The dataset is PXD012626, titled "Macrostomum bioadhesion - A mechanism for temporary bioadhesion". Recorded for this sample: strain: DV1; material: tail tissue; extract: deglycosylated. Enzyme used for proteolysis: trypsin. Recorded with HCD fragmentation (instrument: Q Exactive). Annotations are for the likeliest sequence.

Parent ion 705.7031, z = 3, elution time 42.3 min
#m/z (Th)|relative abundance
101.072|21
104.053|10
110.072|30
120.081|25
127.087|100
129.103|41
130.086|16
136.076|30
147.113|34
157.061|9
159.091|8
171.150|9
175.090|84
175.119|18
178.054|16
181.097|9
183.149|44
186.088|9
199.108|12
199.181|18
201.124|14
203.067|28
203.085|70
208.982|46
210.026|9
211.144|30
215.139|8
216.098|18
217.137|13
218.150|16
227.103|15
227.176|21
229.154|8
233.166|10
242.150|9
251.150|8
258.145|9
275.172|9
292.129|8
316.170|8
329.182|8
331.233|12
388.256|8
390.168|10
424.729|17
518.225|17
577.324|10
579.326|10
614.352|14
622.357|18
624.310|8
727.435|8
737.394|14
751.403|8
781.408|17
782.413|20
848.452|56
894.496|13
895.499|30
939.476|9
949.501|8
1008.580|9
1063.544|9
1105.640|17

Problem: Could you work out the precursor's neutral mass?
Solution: The expression (m/z − 1.00728) × 3 evaluates to 2114.087 Da.

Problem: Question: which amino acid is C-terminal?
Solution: Residue: lysine (K).

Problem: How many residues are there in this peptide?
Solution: Length: 19 residues.

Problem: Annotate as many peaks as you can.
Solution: 147.11 (y1) | 218.15 (y2) | 331.23 (y3) | 622.36 (y5) | 751.40 (y6) | 848.45 (y7) | 424.73 (y7++) | 949.50 (y8) | 1063.54 (y9) | 203.09 (b2) | 316.17 (b3) | 781.41 (b7) | 939.48 (b9) | 129.10 (y1-H2O) | 130.09 (y1-NH3) | 201.12 (y2-NH3) | 175.09 (a2) | 329.18 (int ISQ) | 390.17 (int PEY) | 518.23 (int PEYQ) | 101.07 (Imm-Q) | 104.05 (Imm-M) | 110.07 (Imm-H) | 136.08 (Imm-Y)

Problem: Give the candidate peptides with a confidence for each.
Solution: AMISQLHSALNTPEYQLAK [0.99]

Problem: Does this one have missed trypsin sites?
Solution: No missed cleavages.

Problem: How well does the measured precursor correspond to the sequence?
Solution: We calculate m/z 705.7016, so the error is +2.1 ppm.